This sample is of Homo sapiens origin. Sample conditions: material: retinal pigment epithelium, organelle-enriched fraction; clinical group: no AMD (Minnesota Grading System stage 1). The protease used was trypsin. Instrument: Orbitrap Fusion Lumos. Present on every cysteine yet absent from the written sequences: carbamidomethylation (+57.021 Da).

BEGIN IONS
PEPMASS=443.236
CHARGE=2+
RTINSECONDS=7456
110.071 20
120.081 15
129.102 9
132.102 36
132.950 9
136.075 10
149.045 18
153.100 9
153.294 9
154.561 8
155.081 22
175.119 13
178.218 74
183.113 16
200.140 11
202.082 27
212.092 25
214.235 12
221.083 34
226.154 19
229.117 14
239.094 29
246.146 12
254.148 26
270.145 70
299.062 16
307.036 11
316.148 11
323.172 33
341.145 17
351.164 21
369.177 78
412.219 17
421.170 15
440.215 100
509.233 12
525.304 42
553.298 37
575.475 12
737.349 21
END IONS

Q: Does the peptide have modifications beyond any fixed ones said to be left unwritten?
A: No reportable modification.

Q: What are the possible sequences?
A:
* PGVDALSNI [0.99]

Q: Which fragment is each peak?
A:
132.102  y1
155.081  b2
202.082  internal SN
226.154  a3
229.117  y2-NH3
246.146  y2
254.148  b3
316.148  y3-NH3
351.164  b4-H2O
369.177  b4
412.219  a5
440.215  b5
525.304  a6
553.298  b6
737.349  b8-NH3

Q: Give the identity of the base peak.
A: m/z 440.215 is b5: the first 5 residues (PGVDA), charge 1+.

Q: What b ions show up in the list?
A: b2, b3, b4, b5 and b6.

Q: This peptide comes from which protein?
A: Phosphoglycerate kinase 1 (PGK1, P00558), residues 409 to 417.